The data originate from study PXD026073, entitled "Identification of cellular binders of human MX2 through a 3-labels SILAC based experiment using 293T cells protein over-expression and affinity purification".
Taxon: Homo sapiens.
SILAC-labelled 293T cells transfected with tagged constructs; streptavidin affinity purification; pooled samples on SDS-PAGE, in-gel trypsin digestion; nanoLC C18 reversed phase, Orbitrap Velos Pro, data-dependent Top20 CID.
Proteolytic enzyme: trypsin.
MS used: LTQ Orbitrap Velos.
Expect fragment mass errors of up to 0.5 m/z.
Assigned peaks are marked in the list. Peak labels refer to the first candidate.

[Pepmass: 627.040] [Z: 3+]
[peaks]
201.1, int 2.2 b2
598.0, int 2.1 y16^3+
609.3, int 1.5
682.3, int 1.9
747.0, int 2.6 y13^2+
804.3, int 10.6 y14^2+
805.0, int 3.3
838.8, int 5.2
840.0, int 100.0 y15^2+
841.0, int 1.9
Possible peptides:
1. SLADELALVDVLEDK[+4.0251]LK[+4.0251]: 0.85
Modified residues: a SILAC label on K15 and a SILAC label on K17; Calculated mass: 1878.0801 Da; Share of listed intensity explained: 89%; Bonds covered: 4 of 16; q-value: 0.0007; Source protein: L-lactate dehydrogenase B chain (LDHB, P07195); Protein's organism: Homo sapiens; Neutral mass: 1878.098 Da; Order taken from the database: E5-K17